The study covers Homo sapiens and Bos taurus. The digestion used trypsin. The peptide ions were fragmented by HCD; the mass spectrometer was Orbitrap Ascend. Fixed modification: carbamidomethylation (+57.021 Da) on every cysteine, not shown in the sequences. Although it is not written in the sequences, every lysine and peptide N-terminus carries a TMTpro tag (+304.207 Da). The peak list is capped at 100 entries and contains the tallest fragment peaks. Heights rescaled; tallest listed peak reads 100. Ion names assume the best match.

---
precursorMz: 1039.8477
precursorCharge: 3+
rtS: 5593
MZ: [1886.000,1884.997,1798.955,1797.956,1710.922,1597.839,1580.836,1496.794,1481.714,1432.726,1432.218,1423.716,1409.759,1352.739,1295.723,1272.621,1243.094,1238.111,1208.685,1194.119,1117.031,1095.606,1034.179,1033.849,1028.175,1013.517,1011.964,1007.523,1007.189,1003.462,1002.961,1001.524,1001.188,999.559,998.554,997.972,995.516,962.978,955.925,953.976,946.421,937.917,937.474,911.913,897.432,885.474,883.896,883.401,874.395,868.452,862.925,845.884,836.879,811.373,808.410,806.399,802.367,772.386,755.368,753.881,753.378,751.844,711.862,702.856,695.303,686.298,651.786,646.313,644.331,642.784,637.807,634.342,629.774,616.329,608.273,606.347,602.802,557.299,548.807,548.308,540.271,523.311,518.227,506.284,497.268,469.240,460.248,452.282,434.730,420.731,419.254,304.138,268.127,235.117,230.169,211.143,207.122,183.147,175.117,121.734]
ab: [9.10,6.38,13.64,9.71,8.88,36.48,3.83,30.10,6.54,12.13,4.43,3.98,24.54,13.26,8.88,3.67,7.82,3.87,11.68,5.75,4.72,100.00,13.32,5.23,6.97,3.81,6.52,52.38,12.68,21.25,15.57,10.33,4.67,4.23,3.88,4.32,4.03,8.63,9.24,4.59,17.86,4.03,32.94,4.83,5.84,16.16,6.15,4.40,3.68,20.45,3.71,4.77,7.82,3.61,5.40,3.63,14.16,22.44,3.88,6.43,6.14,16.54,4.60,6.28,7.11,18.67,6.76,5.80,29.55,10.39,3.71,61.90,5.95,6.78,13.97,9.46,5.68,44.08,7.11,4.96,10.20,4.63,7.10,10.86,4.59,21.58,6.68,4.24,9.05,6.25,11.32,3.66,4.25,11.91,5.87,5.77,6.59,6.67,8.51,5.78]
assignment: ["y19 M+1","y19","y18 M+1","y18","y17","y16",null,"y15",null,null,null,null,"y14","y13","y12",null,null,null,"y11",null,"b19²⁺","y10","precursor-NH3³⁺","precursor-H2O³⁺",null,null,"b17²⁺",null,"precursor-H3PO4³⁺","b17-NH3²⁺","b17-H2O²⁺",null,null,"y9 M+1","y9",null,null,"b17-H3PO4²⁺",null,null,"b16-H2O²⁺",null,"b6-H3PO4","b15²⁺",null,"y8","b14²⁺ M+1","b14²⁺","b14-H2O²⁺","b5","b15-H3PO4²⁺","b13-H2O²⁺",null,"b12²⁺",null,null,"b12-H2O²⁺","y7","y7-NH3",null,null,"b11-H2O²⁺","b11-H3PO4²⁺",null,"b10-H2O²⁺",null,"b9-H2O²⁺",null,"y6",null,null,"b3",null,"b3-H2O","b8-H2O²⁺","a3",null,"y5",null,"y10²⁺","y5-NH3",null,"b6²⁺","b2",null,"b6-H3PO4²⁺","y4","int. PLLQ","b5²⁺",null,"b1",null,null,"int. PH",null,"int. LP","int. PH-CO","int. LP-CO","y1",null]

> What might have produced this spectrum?
#1 NSQPHS(ph)PTSSLTSGGSLPLLQSPPSTR - 99%

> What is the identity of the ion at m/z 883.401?
The annotation at m/z 883.401 is b14²⁺, which stands for the first 14 residues (NSQPHSPTSSLTSG), charge 2+.

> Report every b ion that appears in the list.
b1, b2, b3, b5, b6, b12, b14, b15, b17 and b19.

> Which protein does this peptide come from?
Angiomotin (AMOT, Q4VCS5, Homo sapiens), residues 304 to 330 (not unique: other genes encoding it, 1).